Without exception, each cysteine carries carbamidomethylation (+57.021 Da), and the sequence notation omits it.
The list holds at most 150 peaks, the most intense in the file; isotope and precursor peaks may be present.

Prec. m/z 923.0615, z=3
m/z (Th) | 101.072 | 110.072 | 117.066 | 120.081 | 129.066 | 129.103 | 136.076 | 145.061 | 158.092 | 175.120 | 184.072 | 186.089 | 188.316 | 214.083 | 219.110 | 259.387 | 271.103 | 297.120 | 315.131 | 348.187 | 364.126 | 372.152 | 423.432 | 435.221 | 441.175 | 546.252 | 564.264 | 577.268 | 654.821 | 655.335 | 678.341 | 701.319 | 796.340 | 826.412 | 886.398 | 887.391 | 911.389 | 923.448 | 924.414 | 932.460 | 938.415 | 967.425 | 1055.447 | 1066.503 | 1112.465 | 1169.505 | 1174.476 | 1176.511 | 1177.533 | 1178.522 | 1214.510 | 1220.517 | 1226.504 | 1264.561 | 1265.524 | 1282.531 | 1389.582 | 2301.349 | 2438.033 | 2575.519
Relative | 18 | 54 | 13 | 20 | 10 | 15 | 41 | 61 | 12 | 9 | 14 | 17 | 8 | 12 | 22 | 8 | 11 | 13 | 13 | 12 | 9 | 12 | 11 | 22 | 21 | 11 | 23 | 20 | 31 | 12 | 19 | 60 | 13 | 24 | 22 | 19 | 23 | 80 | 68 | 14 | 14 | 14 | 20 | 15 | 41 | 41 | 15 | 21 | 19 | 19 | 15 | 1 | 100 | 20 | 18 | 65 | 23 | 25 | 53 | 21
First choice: GSGQSSGFGQHGSGSGQSSGFGQHESGSGK
Probability: 90%
Modified residues: none
Formula: C110H163N39O46
Monoisotopic mass: 2766.1614 Da
Precursor mass error: +0.4 ppm
Intensity explained: 35%
Bond coverage: 11 of 29
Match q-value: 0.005
From protein: Filaggrin-2 (FLG2, Q5D862)
Residues: 954-983
Precursor neutral mass: 2766.163 Da
Ion assignments:
Imm-Q	101.072
Imm-H	110.072
a2	117.066
Imm-F	120.081
y1-H2O	129.103
b2	145.061
b3-H2O	184.072
y4	348.187
y5	435.221
y6-H2O	546.252
y6	564.264
y7	701.319
y9	886.398
b13	1174.476
y12	1177.533
y13	1264.561
b28++	1282.531
y26	2438.033

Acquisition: The sample comes from Saccharomyces cerevisiae. Digestion enzyme: trypsin. Measurements were performed with Q Exactive HF as the instrument.